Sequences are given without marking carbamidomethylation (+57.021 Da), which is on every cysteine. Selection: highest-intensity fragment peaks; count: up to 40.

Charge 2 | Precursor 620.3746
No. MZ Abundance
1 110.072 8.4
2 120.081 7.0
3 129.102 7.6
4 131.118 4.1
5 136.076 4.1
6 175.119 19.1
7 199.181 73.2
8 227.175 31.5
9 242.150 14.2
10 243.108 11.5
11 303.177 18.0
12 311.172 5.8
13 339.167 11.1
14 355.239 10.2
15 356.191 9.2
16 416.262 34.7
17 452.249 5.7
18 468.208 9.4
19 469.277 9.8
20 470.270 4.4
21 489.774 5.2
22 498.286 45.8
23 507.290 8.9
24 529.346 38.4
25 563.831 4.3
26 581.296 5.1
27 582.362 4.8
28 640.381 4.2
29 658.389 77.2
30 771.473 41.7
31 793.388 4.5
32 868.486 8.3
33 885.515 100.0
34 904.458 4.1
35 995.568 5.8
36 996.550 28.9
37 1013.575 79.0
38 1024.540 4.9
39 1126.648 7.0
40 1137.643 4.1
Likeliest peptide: LLQNLEILQR
Reliability: 0.99
Chemical formula: C55H98N16O16
Monoisotopic mass: 1238.7347 Da
Precursor error: -0.0 ppm
Cleavages seen: 9 of 9
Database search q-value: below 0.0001
Protein: Oxysterol-binding protein-related protein 6 (OSBPL6, Q9BZF3)
Protein's organism: Homo sapiens
Measured neutral mass: 1238.735 Da
Order taken from the database: none
Fragment matches:
175.119  y1
199.181  a2
227.175  b2
242.150  LQ internal
243.108  QN internal
303.177  y2
356.191  LQN internal
416.262  y3
452.249  b4-NH3
469.277  b4
498.286  y8-H2O++
507.290  y8++
529.346  y4
563.831  y9++
582.362  b5
640.381  y5-H2O
658.389  y5
771.473  y6
868.486  y7-NH3
885.515  y7
995.568  y8-H2O
996.550  y8-NH3
1013.575  y8
1126.648  y9

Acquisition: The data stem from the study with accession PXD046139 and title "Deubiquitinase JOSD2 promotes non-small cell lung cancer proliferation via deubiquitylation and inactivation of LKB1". Biological source: Homo sapiens. Sample conditions: material: cell lysate affinity pull-down. Enzymatic digestion was performed using trypsin. Fragmentation was carried out by HCD, with Q Exactive Plus as the instrument.